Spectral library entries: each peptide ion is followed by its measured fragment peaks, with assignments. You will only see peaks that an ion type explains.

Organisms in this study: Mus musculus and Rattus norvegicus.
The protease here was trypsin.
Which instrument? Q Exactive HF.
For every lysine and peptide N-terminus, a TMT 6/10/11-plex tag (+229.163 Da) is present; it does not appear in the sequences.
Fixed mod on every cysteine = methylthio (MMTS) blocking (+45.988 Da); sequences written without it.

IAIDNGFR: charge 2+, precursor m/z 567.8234
112.086	8	imm R-NH3
120.080	47	imm F
158.091	19	y1-NH3
172.071	4	int(NG)
175.118	29	y1
229.117	6	int(ID)
230.169	100	cleaved tag
305.159	4	y2-NH3
315.257	20	a1
343.252	21	b1
362.179	4	y3-NH3
414.289	23	b2
476.223	8	y4-NH3
493.249	43	y4
527.371	13	b3
642.399	38	b4
756.441	4	b5
792.395	14	y7
813.463	9	b6
Probability: 99%

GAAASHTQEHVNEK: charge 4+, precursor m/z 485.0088
110.071	100	imm H
230.168	55	cleaved tag
287.189	6	b1
358.225	6	b2
376.273	20	y1
401.268	8	a3
429.263	29	b3
468.244	7	b8-H2O^2
472.307	6	a4
480.751	7	parent-NH3^4
500.300	22	b4
505.315	20	y2
541.772	20	b9^2
569.323	8	b5-H2O
587.331	35	b5
610.299	7	b10^2
610.806	8	b10^2 isotope
619.359	34	y3
Probability: 99%

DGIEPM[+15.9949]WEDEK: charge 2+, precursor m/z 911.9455
230.168	27	cleaved tag
345.194	7	b1
402.215	10	b2
487.305	12	a3
505.317	11	y2
515.301	11	b3
644.342	11	b4
879.946	100	parent-CH4SO^2
Probability: 99%

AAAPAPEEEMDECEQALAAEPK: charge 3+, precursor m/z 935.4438
185.127	4	int(AL)
199.106	8	int(PE-CO)
227.101	16	int(PE)
230.169	31	cleaved tag
245.075	9	int(DE)
251.050	4	int(EC-CO)
259.091	5	int(EE)
273.211	8	a1
279.045	6	int(EC)
301.205	18	b1
344.247	9	a2
356.143	13	int(PEE)
372.242	37	b2
376.115	5	int(EMD)
376.273	16	y1
407.103	4	int(CEQ)
415.284	8	a3
443.279	58	b3
473.326	100	y2
485.185	9	int(PEEE)
540.331	8	b4
583.373	12	a5
584.355	9	y3-H2O
602.368	17	y3
611.368	72	b5
673.404	25	y4
731.251	6	int(PEEEMD)
744.441	25	y5
837.461	10	b7
857.524	12	y6
928.561	5	y7
966.502	8	b8
1095.546	10	b9
1226.586	9	b10
1341.612	6	b11
1470.654	8	b12
Probability: 99%

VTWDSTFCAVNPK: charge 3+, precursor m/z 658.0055
120.080	87	imm F
159.091	6	imm W
230.169	64	cleaved tag
237.166	9	y2^2
288.132	3	int(TW)
301.242	18	a1
329.236	26	b1
376.273	39	y1
430.283	20	b2
473.325	100	y2
569.357	5	y3-H2O
570.343	3	y3-NH3
587.368	28	y3
616.362	6	b3
686.434	9	y4
731.388	31	b4
757.474	5	y5
800.411	10	b5-H2O
818.422	14	b5
891.474	5	a6
901.456	33	b6-H2O
906.468	5	y6
919.467	26	b6
1066.532	10	b7
1215.530	6	b8
1286.568	12	b9
Probability: 99%

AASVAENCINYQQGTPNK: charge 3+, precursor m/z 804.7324
136.075	29	imm Y
230.169	89	cleaved tag
244.091	5	int(EN)
250.117	8	int(NY-CO)
278.114	6	int(NY)
294.187	8	y3^2
301.205	23	b1
372.242	21	b2
376.274	41	y1
431.279	11	a3
459.275	42	b3
490.315	18	y2
530.348	20	a4
558.342	47	b4
587.368	100	y3
629.378	51	b5
688.419	7	y4
727.428	7	y5-H2O
745.438	41	y5
758.422	34	b6
872.463	30	b7
873.488	11	y6
1021.465	33	b8
1134.538	9	b9
1248.585	11	b10
Probability: 99%